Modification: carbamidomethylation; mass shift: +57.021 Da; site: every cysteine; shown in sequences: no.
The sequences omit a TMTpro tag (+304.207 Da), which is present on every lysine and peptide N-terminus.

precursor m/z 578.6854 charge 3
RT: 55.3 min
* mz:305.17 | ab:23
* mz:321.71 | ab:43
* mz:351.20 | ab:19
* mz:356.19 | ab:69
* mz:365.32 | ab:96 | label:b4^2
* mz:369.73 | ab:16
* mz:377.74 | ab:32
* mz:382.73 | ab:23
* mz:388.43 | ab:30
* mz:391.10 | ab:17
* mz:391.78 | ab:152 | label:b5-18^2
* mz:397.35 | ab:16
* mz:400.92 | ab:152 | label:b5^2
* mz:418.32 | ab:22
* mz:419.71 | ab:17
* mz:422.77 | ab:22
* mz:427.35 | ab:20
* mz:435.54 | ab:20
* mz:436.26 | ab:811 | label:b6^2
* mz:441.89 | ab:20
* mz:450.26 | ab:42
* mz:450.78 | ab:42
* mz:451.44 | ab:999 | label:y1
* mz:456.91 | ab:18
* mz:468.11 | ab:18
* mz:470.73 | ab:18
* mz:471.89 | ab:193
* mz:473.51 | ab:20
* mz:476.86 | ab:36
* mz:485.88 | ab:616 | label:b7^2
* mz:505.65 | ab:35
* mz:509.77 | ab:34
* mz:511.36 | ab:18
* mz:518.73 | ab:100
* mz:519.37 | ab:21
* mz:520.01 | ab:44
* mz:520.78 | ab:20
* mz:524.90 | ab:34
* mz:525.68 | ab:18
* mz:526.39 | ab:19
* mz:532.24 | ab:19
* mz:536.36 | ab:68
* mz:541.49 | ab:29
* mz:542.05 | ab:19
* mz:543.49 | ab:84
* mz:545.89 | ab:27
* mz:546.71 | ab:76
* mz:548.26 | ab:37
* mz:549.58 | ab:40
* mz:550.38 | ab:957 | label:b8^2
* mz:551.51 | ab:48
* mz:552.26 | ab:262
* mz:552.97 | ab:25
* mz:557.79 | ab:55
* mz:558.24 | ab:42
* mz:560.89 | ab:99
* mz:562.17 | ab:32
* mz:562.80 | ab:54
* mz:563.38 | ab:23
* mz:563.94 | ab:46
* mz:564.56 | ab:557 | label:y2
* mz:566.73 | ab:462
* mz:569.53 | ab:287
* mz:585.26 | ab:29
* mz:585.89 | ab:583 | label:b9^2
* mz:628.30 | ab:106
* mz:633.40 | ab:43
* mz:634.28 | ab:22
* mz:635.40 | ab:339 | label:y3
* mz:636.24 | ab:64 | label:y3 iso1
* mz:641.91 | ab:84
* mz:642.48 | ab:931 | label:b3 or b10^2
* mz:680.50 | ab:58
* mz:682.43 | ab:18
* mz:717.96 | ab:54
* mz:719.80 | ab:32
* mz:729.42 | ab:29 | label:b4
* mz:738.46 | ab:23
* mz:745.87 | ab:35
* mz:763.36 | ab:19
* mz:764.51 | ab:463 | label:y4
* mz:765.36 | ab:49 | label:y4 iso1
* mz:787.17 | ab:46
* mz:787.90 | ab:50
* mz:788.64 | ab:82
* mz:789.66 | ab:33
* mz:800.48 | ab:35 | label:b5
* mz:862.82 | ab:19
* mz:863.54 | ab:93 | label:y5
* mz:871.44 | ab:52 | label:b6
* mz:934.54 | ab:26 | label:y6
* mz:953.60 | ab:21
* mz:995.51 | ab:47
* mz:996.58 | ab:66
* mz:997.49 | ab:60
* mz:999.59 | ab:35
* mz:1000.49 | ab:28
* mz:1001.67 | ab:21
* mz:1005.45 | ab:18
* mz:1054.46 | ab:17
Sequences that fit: {"VTHSAAVEALK": "99%"}
Modifications: only the fixed ones
Mass error: +0.6 ppm
Explained intensity: 63%
Bond coverage: 7 of 10
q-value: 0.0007
Peptide ends: one end was not made by the enzyme
Residues the ladder does not order: V1-S4

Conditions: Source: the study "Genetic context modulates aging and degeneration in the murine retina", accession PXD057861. This one is from Mus musculus. Half retinas extracted in methanol:acetonitrile:water, protein pellets resolubilized, reduced, alkylated, trypsin digested, C18 cleaned, TMTpro 16-plex labelled with pooled carrier; nanoLC 180 min on Orbitrap Eclipse with FAIMS, SPS MS3 real-time search, positive mode. Sample details: material: retina; mixed conditions: nine mouse strains at 4, 12 and 18 months, both sexes, plus pooled carrier channel. Digestion enzyme: trypsin. These are CID spectra acquired on Orbitrap Eclipse. Low-resolution MS/MS; allow 0.5 m/z on fragment masses.